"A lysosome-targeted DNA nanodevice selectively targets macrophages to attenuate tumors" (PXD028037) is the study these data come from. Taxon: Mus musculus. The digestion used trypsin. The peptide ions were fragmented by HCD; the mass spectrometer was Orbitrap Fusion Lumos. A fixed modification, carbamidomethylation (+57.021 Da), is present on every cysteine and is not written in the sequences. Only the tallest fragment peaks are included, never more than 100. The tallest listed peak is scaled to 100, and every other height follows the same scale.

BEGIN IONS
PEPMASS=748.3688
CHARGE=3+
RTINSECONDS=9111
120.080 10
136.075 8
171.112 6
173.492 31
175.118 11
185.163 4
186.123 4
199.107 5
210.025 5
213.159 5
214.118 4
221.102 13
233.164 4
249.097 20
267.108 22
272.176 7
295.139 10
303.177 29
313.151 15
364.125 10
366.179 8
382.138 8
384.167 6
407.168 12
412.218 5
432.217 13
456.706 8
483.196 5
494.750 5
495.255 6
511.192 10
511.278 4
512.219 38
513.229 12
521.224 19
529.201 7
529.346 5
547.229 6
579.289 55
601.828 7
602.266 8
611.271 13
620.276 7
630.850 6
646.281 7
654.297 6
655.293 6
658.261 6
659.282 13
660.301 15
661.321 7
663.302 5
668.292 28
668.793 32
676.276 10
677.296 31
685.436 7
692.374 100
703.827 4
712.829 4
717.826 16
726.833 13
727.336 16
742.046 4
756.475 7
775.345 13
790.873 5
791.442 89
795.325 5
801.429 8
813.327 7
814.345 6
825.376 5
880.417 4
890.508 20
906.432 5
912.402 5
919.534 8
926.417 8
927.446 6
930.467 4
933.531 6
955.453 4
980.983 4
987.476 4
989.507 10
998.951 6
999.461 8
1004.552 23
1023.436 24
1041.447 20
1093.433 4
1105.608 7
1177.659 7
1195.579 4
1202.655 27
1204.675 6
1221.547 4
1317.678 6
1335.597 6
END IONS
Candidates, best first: {"EHDFFHLDPTNVVLFEQR": "99%"}
Elemental formula: C103H147N27O30 | Calculated monoisotopic mass: 2242.0807 Da | Mass error: +1.7 ppm | Backbone bonds with an ion: 16 of 17 | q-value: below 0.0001 | Organism: Mus musculus | Observed mass: 2242.085 Da | Order taken from the database: E1-H2
Assigned peaks:
  120.08 immonium F
  171.11 int(PT-CO)
  175.12 y1
  185.16 int(VL-CO)
  186.12 int(NV-CO)
  199.11 int(PT)
  213.16 int(VL)
  214.12 int(NV)
  249.10 b2-H2O
  267.11 b2
  295.14 int(PTN-H2O)
  303.18 y2
  313.15 int(PTN)
  364.13 b3-H2O
  366.18 int(HLD)
  382.14 b3
  407.17 b6++
  412.22 int(PTNV)
  432.22 y3
  511.19 b4-H2O
  512.22 b8-H2O++
  521.22 b8++
  529.20 b4
  547.23 int(HDFF)
  579.29 y4
  601.83 y10++
  611.27 b10-H2O++
  620.28 b10++
  658.26 b5-H2O
  668.29 b11-H2O++
  668.79 b11-NH3++
  676.28 b5
  677.30 b11++
  692.37 y5
  717.83 b12-H2O++
  726.83 b12++
  727.34 b12++ iso1
  791.44 y6
  795.33 b6-H2O
  813.33 b6
  890.51 y7
  906.43 b15++
  926.42 b7
  1004.55 y8
  1023.44 b8-H2O
  1041.45 b8
  1105.61 y9
  1202.66 y10
  1221.55 b10-H2O
  1317.68 y11